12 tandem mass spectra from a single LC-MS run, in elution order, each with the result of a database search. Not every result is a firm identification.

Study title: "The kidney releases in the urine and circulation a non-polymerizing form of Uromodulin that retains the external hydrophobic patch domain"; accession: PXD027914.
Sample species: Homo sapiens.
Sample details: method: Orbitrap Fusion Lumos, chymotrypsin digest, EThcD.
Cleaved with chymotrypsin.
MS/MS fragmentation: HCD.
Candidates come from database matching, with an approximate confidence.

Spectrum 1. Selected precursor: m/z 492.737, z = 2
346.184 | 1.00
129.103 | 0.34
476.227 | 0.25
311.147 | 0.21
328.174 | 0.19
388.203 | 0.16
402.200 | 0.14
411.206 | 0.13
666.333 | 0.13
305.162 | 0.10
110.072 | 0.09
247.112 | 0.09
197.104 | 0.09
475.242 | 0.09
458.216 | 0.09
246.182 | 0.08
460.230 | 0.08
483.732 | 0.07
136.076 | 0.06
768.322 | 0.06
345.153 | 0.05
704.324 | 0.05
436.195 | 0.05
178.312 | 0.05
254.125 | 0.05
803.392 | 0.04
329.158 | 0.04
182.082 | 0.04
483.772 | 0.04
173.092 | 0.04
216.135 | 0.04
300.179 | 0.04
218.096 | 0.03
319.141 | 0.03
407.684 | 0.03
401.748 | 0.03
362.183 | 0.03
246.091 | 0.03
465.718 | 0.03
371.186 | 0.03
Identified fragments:
m/z 182.082: y1 +Y
m/z 319.141: y2 +H
m/z 407.684: y6²⁺
m/z 436.195: y7²⁺ +G
m/z 666.333: b6
m/z 803.392: b7 +H
m/z 402.200: b7²⁺
m/z 483.732: precursor-H2O²⁺
m/z 110.072: Imm-H
m/z 136.076: Imm-Y
Matches:
* LGHRSDHY: 80%

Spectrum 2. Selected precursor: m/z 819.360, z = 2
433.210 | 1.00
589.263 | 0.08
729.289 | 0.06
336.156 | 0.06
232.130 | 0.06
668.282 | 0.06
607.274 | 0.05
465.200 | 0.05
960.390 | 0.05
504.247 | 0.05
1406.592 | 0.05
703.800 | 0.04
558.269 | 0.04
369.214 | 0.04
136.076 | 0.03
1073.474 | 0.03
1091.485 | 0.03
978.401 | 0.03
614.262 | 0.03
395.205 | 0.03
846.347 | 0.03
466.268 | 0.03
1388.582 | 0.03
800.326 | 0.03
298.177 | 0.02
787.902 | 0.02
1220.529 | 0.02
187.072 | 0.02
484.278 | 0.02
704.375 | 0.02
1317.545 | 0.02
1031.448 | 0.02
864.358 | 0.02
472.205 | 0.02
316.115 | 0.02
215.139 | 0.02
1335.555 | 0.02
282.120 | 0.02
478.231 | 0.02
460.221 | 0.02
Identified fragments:
m/z 232.130: y2 +VN
m/z 1031.448: y10
m/z 187.072: b2 +EG
m/z 478.231: b4 +YK
m/z 607.274: b5 +E
m/z 864.358: b7 +PC[Carbamidomethyl]
m/z 978.401: b9 +GG
m/z 1091.485: b10 +L
m/z 1220.529: b11 +E
m/z 1335.555: b12 +D
m/z 668.282: b12²⁺
m/z 1406.592: b13 +A
m/z 703.800: b13²⁺
m/z 460.221: b4-H2O
m/z 589.263: b5-H2O
m/z 846.347: b7-H2O
m/z 960.390: b9-H2O
m/z 1073.474: b10-H2O
m/z 1317.545: b12-H2O
m/z 1388.582: b13-H2O
m/z 316.115: int EDA
m/z 614.262: int PC[Carbamidomethyl]GGLE
m/z 136.076: Imm-Y
Matches:
* EGYKEPC[Carbamidomethyl]GGLEDAVN: 99%
Calculated mass: 1636.7039 Da
Share of listed intensity explained: 33%

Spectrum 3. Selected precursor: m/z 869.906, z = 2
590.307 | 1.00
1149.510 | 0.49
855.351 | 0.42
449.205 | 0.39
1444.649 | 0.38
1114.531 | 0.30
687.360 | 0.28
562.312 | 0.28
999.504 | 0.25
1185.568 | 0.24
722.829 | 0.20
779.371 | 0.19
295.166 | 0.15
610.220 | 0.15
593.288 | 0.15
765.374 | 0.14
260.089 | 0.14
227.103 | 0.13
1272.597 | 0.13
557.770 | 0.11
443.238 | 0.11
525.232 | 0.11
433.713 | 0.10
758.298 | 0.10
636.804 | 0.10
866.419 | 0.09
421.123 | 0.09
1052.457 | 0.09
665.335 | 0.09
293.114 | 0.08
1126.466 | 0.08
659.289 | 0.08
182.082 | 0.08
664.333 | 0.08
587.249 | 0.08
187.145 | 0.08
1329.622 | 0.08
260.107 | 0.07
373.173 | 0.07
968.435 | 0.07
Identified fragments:
m/z 182.082: y1 +Y
m/z 295.166: y2 +L
m/z 1052.457: y10
m/z 1149.510: y11 +P
m/z 443.238: b4
m/z 590.307: b5 +F
m/z 687.360: b6 +P
m/z 999.504: b9 +PSQ
m/z 1114.531: b10 +D
m/z 557.770: b10²⁺
m/z 1185.568: b11 +A
m/z 593.288: b11²⁺
m/z 1272.597: b12 +S
m/z 636.804: b12²⁺
m/z 1329.622: b13 +G
m/z 1444.649: b14 +D
m/z 722.829: b14²⁺
m/z 779.371: b15²⁺ +L
m/z 449.205: y4-H2O
m/z 562.312: a5
m/z 260.089: int SGD
m/z 373.173: int SGDL
m/z 525.232: int PPSQD
Matches:
* TARNFPPSQDASGDLY: 99%
Calculated mass: 1737.7958 Da
Share of listed intensity explained: 73%

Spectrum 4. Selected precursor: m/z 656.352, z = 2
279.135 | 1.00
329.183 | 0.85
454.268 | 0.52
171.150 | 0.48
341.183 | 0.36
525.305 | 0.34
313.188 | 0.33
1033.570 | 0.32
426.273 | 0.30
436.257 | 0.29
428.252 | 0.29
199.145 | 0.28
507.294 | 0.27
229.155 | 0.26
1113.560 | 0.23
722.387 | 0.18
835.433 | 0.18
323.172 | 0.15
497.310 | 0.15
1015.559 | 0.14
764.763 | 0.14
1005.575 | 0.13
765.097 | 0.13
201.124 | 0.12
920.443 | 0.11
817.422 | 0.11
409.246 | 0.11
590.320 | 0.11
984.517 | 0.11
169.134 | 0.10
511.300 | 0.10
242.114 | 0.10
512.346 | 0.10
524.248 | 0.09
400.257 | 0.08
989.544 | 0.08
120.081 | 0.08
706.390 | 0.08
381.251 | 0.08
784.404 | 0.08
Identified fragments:
m/z 279.135: y2 +PY
m/z 590.320: y5 +PTL
m/z 784.404: y7 +GH
m/z 984.517: y9 +SI
m/z 1113.560: y10 +E
m/z 199.145: b2 +VV
m/z 722.387: b7
m/z 1033.570: b10 +PTL
m/z 1015.559: b10-H2O
m/z 171.150: a2
m/z 1005.575: a10
m/z 409.246: int PTLP
Matches:
* VVESIGHPTLPY: 90%
Calculated mass: 1310.6871 Da
Share of listed intensity explained: 35%

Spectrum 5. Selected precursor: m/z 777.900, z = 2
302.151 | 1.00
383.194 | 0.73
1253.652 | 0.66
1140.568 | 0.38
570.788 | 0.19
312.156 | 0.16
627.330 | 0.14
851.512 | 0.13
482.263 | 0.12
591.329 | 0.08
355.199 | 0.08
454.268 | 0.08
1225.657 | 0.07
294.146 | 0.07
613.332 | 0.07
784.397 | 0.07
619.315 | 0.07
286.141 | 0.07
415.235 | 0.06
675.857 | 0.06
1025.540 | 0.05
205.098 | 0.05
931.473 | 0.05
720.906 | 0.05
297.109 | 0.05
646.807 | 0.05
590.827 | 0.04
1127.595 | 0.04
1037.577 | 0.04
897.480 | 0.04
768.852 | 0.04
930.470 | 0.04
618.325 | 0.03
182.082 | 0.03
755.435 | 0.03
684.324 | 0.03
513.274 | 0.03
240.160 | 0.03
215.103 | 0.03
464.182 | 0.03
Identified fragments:
m/z 205.098: y1 +W
m/z 302.151: y2 +P
m/z 415.235: y3 +L
m/z 784.397: b7
m/z 897.480: b8 +L
m/z 1025.540: b9 +Q
m/z 513.274: b9²⁺
m/z 1140.568: b10 +D
m/z 570.788: b10²⁺
m/z 1253.652: b11 +L
m/z 627.330: b11²⁺
m/z 675.857: b12²⁺ +P
m/z 618.325: b11-H2O²⁺
m/z 1225.657: a11
Matches:
* SEKRAPDLQDLPW: 99%
Calculated mass: 1553.7838 Da
Share of listed intensity explained: 56%

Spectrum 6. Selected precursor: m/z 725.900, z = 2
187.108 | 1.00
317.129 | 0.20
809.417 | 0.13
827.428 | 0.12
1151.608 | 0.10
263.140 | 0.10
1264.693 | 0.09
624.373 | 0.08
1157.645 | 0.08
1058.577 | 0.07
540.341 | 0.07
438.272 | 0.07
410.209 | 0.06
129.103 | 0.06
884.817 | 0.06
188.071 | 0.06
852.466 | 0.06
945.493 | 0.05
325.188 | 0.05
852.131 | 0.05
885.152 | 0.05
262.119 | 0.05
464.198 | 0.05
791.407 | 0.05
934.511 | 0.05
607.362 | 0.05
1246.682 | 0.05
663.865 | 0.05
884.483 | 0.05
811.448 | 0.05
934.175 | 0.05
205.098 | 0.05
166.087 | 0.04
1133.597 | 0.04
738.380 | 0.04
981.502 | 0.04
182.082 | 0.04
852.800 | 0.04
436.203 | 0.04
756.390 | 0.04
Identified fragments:
m/z 187.108: y2 +PA
m/z 624.373: y7
m/z 756.390: b8
m/z 827.428: b9 +A
m/z 981.502: b11 +PG
m/z 1151.608: b13 +LG
m/z 1264.693: b14 +L
m/z 738.380: b8-H2O
m/z 809.417: b9-H2O
m/z 1133.597: b13-H2O
m/z 1246.682: b14-H2O
m/z 325.188: int PGLG
m/z 438.272: int PGLGL
Matches:
* TSGPAQTLAPGLGLPA: 90%
Calculated mass: 1449.7827 Da
Share of listed intensity explained: 53%

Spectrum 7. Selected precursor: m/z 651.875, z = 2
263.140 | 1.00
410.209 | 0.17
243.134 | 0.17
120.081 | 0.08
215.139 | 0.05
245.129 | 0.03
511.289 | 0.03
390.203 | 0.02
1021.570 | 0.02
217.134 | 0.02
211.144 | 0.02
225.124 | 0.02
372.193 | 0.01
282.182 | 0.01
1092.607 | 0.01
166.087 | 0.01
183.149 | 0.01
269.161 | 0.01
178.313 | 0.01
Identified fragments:
m/z 269.161: y2 +HL
m/z 1021.570: y9
m/z 511.289: y9²⁺
m/z 1092.607: y10 +A
m/z 211.144: b2 +LP
m/z 282.182: b3 +A
m/z 183.149: a2
Matches:
* LPAPLDTINVHL: 90%
Calculated mass: 1301.7343 Da
Share of listed intensity explained: 7%

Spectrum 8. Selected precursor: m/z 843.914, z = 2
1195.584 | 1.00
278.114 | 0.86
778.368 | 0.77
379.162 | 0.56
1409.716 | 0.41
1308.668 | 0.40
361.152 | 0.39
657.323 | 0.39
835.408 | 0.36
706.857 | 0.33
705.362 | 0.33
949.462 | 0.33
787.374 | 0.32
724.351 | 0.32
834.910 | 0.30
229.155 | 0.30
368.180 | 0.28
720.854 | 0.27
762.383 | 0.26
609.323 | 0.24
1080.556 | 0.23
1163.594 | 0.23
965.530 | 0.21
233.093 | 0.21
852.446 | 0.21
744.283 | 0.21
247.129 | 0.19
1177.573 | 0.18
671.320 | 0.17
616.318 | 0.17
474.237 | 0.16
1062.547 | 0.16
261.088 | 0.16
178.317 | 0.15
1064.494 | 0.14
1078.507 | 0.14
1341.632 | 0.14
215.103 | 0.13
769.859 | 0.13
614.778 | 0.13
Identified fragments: none made
Matches: not identified

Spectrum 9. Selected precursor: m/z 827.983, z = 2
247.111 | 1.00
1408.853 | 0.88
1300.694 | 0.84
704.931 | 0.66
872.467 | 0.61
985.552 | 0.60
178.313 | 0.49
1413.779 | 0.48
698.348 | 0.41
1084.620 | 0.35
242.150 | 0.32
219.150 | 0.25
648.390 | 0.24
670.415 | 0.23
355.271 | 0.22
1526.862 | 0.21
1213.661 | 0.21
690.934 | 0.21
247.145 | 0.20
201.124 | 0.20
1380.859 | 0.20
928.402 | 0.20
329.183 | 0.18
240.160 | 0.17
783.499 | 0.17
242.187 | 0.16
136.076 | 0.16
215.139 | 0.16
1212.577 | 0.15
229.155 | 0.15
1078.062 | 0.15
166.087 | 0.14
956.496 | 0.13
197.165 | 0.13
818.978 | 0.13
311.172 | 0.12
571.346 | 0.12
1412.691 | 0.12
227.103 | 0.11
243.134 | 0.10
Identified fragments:
m/z 247.111: y2 +PM
m/z 872.467: y8
m/z 985.552: y9 +I
m/z 1084.620: y10 +V
m/z 1213.661: y11 +E
m/z 1300.694: y12 +S
m/z 1413.779: y13 +I
m/z 1526.862: y14 +L
m/z 242.187: b2 +KL
m/z 355.271: b3 +I
m/z 571.346: b5 +SE
m/z 670.415: b6 +V
m/z 783.499: b7 +I
m/z 648.390: b12²⁺
m/z 1408.853: b13 +I
m/z 704.931: b13²⁺
m/z 1380.859: a13
m/z 818.978: precursor-H2O²⁺
m/z 201.124: int IS
Matches:
* KLISEVIGERLGIPM: 99%
Calculated mass: 1653.9488 Da
Share of listed intensity explained: 65%

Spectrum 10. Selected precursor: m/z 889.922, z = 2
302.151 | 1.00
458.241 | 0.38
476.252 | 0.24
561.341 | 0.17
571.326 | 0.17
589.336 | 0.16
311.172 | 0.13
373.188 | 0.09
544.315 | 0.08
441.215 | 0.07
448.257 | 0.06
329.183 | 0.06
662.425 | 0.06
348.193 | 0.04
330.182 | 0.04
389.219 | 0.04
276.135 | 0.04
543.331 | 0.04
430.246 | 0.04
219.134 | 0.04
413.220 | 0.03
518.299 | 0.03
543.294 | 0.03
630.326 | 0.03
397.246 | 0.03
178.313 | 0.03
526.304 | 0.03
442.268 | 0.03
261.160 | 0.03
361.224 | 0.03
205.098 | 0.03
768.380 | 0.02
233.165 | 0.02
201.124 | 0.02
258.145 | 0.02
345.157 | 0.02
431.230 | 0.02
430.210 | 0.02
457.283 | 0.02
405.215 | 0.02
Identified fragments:
m/z 219.134: y2 +SL
m/z 768.380: b7
m/z 201.124: y2-H2O
Matches:
* LEGPEEISGFEGDTVSL: 50%

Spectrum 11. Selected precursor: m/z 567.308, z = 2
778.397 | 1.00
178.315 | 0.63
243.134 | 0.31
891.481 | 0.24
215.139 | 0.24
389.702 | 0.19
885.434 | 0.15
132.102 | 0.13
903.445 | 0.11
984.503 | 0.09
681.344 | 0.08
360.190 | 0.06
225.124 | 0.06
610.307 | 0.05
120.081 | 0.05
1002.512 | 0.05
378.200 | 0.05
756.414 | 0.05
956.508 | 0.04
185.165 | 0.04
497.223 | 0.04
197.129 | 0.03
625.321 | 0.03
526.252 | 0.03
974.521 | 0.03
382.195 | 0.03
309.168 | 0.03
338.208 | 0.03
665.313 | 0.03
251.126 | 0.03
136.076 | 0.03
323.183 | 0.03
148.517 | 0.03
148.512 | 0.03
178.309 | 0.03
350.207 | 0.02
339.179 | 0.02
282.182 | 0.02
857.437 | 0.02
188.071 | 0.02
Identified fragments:
m/z 132.102: y1 +L
m/z 382.195: y3 +E[Cation:Na]V
m/z 497.223: y4 +D
m/z 610.307: y5 +L
m/z 681.344: y6 +A
m/z 778.397: y7 +P
m/z 891.481: y8 +L
m/z 243.134: b2 +EL
m/z 903.445: b8
m/z 1002.512: b9 +V
m/z 225.124: b2-H2O
m/z 338.208: b3-H2O
m/z 885.434: b8-H2O
m/z 984.503: b9-H2O
m/z 215.139: a2
m/z 974.521: a9
m/z 282.182: int LPA
Matches:
* ELLPALDEVL + a sodium ion in place of a proton (+21.982 Da) (site open): 90%

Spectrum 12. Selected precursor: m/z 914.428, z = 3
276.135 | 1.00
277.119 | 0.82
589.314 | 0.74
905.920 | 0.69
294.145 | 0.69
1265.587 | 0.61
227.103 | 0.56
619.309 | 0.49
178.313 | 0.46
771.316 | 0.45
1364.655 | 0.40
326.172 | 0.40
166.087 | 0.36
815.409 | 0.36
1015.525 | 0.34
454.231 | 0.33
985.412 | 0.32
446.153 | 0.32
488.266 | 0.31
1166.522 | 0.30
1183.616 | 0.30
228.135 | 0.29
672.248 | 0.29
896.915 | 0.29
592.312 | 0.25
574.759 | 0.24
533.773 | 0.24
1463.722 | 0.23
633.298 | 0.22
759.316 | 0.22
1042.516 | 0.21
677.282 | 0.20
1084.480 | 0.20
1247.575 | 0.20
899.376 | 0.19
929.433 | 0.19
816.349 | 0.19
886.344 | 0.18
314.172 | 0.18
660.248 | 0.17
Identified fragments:
m/z 166.087: y1 +F
m/z 294.145: y2 +Q
m/z 619.309: y5 +PEV
m/z 488.266: b4
m/z 589.314: b5 +T
m/z 815.409: b7 +PE
m/z 1015.525: b9 +VT
m/z 1166.522: b10 +C[Trioxidation]
m/z 1265.587: b11 +V
m/z 633.298: b11²⁺
m/z 1364.655: b12 +V
m/z 1463.722: b13 +V
m/z 276.135: y2-H2O
m/z 277.119: y2-NH3
m/z 574.759: b10-H2O²⁺
m/z 1247.575: b11-H2O
m/z 227.103: int PE
m/z 228.135: int VQ
m/z 314.172: int VVD
m/z 326.172: int PEV
m/z 446.153: int SQDD
m/z 454.231: int PEVQ
m/z 677.282: int PEVTC[Trioxidation]V
Matches:
* MISRTPEVTC[Trioxidation]VVVDVSQDDPEVQF: 40%